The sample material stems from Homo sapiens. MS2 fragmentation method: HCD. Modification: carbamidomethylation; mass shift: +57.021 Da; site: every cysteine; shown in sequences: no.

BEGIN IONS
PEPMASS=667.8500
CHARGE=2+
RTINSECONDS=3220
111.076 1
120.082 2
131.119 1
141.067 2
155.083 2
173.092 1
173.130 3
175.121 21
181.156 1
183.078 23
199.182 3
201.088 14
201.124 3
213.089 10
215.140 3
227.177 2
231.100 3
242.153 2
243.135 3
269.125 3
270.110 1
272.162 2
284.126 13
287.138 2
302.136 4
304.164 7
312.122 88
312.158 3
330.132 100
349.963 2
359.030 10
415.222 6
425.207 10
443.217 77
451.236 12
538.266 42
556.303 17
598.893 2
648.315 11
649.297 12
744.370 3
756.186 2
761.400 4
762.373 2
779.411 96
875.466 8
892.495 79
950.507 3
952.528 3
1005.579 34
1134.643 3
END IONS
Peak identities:
- 330.13: b3+
- 779.41: y6+
- 312.12: b3-H2O+
- 892.50: y7+
- 443.22: b4+
- 538.27: y4+
- 1005.58: y8+
- 183.08: b2-H2O+
- 175.12: y1+
- 556.30: b5+
- 201.09: b2+
- 649.30: y5-NH3+
- 451.24: y3+
- 648.32: y5-H2O+
- 213.09: int TE-H2O
- 425.21: b4-H2O+
- 875.47: y7-NH3+
- 304.16: y2+
- 415.22: a4+
- 761.40: y6-H2O+
- 302.14: a3+
- 231.10: int TE
- 243.14: int EL
- 215.14: int EL-CO
- 199.18: int LL-CO
- 120.08: immonium F
- 227.18: int LL
- 287.14: y2-NH3+
- 242.15: int LQ
- 173.09: a2+
Sequence: [+42.0106]-GTELLLQSFER - strong
Formula: C59H95N15O20 | Calculated monoisotopic mass: 1333.6878 Da | Backbone bonds with an ion: 8 of 10 | Protein: Protein-lysine N-methyltransferase EEF2KMT (EEF2KMT, Q96G04) | Species: Homo sapiens | Neutral mass: 1333.685 Da